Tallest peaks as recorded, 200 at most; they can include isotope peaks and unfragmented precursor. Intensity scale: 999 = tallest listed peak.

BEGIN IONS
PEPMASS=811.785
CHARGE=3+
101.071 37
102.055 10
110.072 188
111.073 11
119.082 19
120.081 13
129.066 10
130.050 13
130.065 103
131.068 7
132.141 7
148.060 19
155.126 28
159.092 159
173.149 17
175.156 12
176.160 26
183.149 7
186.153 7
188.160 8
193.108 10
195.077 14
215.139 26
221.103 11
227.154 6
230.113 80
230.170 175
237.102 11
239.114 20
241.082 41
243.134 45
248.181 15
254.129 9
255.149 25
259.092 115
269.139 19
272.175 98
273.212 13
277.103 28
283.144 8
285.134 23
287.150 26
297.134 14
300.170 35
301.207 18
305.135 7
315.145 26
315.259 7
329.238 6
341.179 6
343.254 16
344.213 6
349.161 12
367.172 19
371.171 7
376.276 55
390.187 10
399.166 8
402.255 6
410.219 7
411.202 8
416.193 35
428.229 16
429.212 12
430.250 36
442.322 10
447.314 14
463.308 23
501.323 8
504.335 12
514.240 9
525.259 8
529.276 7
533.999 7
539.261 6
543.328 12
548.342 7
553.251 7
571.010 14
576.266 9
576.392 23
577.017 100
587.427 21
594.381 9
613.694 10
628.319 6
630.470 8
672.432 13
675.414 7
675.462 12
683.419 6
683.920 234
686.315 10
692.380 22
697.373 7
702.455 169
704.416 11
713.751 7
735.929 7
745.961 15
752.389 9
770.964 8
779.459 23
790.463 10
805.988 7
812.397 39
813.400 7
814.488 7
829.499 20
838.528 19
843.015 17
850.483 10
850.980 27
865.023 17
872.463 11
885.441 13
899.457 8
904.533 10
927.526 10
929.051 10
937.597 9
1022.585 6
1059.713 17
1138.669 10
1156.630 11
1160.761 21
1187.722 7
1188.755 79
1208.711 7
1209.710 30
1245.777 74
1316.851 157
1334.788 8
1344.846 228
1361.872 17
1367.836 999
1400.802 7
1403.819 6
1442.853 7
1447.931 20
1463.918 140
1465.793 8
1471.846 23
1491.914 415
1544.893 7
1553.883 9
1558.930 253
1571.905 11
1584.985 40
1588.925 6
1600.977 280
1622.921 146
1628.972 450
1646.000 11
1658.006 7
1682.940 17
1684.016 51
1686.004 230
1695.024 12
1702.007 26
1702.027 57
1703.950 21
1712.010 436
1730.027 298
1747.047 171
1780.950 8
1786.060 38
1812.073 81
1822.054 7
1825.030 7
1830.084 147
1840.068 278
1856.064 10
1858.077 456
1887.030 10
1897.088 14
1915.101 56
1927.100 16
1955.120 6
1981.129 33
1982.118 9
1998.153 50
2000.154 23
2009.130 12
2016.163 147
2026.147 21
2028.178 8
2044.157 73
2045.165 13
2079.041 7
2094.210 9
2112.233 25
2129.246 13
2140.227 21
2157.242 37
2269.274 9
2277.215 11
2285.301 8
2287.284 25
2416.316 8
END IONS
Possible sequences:
- [+229.1629]-K[+229.1629]DK[+229.1629]EGVFHTQWIEE, probability 0.99
Modified residues: a TMT 6/10/11-plex tag on the N-terminus, a TMT 6/10/11-plex tag on K1 and a TMT 6/10/11-plex tag on K3; Chemical formula: C103[13C]12H176N23[15N]3O31; Calculated mass: 2432.3308 Da; Matched intensity: 56%; Bond coverage: 13 of 13; Protein match: 6-phosphogluconate dehydrogenase, decarboxylating (gnd, Q931R3); Species: Staphylococcus aureus; Residues whose order the peaks leave open: none
Identified fragments: 1858.08 b10; 1628.97 b8; 1712.01 b9-H2O; 1491.91 b7; 1730.03 b9; 1600.98 a8; 1840.07 b10-H2O; 1344.85 b6; 110.07 H immonium; 230.17 tag ion; 702.46 b2; 159.09 W immonium; 1316.85 a6; 1830.08 a10; 2016.16 a11; 1463.92 a7; 259.09 y2-H2O; 272.18 int WI-CO; 230.11 int TQ; 1188.76 b4; 1245.78 b5; 2044.16 b11; 1702.03 a9; 243.13 int IE; 2157.24 b12; 101.07 Q immonium; 300.17 int WI; 416.19 int TQW; 277.10 y2; 287.15 int QW-CO; 215.14 int IE-CO; 315.15 int QW; 285.13 int FH; 1160.76 a4; 2140.23 b12-NH3; 587.43 b1; 2026.15 b11-H2O; 239.11 int HT; 367.17 int HTQ; 148.06 y1; 1059.71 b3; 428.23 int QWI; 120.08 F immonium; 2045.17 b11 iso1; 130.05 y1-H2O; 2129.25 a12; 429.21 int WIE; 349.16 int HTQ-H2O; 221.10 int HT-H2O; 111.07 H immonium iso1; 390.19 y3; 686.32 y5-H2O; 102.06 E immonium; 2269.27 b13-NH3; 576.27 y4; 514.24 int FHTQ; 411.20 int WIE-H2O; 553.25 int HTQW; 529.28 int TQWI; 805.99 b8-H2O^2; 1022.59 b11^2

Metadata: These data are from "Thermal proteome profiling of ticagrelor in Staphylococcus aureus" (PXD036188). Biological source: Staphylococcus aureus. Sample details: tmt mix: ticagrelor doses and temperatures (2D thermal proteome profiling). Protein cleavage by trypsin. Acquired on Q Exactive.